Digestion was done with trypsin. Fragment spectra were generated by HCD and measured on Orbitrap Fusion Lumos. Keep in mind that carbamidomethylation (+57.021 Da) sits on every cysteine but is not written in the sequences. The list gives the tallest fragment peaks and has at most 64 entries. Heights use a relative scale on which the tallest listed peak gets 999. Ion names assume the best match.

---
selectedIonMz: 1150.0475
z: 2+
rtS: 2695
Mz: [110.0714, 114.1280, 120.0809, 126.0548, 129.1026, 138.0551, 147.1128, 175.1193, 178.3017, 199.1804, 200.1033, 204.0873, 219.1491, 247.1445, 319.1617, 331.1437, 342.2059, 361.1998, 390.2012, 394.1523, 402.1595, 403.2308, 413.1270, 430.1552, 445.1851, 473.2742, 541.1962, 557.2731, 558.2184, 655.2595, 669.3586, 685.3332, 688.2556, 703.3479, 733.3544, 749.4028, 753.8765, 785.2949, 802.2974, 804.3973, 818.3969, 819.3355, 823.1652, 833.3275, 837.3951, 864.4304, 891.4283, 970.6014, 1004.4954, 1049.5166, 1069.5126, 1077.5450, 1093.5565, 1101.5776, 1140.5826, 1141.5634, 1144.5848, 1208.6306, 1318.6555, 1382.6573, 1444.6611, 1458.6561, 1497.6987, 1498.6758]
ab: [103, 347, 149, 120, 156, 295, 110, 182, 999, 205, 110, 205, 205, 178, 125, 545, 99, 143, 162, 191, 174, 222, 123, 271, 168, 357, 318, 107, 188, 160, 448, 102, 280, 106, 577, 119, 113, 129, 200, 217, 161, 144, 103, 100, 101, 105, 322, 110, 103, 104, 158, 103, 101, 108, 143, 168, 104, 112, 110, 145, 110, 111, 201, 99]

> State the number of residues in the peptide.
Peptide length = 22 residues.

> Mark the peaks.
y1 +K = 147.1128, y3 +GD = 319.1617, y4 +A = 390.2012, y7 +PM[Oxidation]V = 733.3544, y8 +A = 804.3973, y9 +S = 891.4283, y10 +L = 1004.4954, y14 = 1382.6573, y15 +D = 1497.6987, b2 +FV = 247.1445, b6 = 703.3479, y1-18 = 129.1026, y7-64 = 669.3586, b5-17 = 557.2731, b6-18 = 685.3332, a2 = 219.1491, imm. F = 120.0809

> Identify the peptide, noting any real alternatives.
FVAQQEVDSSGFLSAPM[Oxidation]VAGDK 99%

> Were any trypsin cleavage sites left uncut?
None.

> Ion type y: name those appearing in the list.
y1, y3, y4, y7, y8, y9, y10, y14 and y15.

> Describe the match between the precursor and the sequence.
Calculation gives m/z 1150.0492, hence an error of -1.5 ppm.